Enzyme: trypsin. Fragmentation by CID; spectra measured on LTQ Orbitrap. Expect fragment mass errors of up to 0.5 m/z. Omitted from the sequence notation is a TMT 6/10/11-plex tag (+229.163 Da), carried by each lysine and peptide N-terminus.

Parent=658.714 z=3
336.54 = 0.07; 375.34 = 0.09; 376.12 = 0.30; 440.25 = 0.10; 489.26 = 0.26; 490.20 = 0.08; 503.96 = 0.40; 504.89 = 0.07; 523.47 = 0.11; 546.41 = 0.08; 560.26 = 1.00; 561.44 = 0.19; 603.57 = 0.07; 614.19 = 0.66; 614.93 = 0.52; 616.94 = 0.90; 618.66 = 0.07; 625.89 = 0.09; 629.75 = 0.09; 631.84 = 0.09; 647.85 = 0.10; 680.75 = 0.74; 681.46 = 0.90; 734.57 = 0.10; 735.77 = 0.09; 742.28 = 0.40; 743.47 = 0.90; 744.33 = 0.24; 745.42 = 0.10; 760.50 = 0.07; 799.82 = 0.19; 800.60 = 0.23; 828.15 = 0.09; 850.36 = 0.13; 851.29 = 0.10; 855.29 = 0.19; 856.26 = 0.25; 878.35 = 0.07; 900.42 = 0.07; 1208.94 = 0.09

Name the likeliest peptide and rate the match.
  HVPSLDQILQPAAVTR [0.99]

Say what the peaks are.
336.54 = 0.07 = none; 375.34 = 0.09 = y3+; 376.12 = 0.30 = none; 440.25 = 0.10 = none; 489.26 = 0.26 = none; 490.20 = 0.08 = none; 503.96 = 0.40 = b7++; 504.89 = 0.07 = none; 523.47 = 0.11 = none; 546.41 = 0.08 = none; 560.26 = 1.00 = b8++; 561.44 = 0.19 = none; 603.57 = 0.07 = none; 614.19 = 0.66 = y6+; 614.93 = 0.52 = none; 616.94 = 0.90 = b9++; 618.66 = 0.07 = none; 625.89 = 0.09 = none; 629.75 = 0.09 = none; 631.84 = 0.09 = none; 647.85 = 0.10 = none; 680.75 = 0.74 = b10++; 681.46 = 0.90 = none; 734.57 = 0.10 = none; 735.77 = 0.09 = none; 742.28 = 0.40 = y7+; 743.47 = 0.90 = none; 744.33 = 0.24 = none; 745.42 = 0.10 = none; 760.50 = 0.07 = none; 799.82 = 0.19 = none; 800.60 = 0.23 = b13++; 828.15 = 0.09 = none; 850.36 = 0.13 = b14++ or a6+; 851.29 = 0.10 = none; 855.29 = 0.19 = y8+; 856.26 = 0.25 = none; 878.35 = 0.07 = b6+; 900.42 = 0.07 = b15++; 1208.94 = 0.09 = none

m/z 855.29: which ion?
The ion y8+ gives the peak at m/z 855.29; it corresponds to the last 8 residues (LQPAAVTR), charge 1+.